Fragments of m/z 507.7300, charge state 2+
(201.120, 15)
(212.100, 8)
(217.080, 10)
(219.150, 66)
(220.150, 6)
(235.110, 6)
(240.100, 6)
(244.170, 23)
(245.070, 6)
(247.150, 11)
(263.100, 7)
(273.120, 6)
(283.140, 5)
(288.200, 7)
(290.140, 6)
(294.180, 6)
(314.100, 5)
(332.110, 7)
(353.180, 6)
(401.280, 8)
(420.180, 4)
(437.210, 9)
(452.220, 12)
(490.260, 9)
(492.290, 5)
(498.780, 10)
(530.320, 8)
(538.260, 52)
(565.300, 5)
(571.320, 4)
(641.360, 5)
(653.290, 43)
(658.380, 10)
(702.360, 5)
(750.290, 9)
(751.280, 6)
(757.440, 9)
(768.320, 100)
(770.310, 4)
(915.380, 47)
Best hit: unknown
Measured neutral mass: 1013.445 Da

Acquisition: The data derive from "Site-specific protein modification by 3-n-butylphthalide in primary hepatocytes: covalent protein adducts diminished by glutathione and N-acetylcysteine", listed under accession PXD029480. Sample origin: Rattus norvegicus. The proteins underwent trypsin digestion. What were the spectra measured on? Q Exactive HF-X.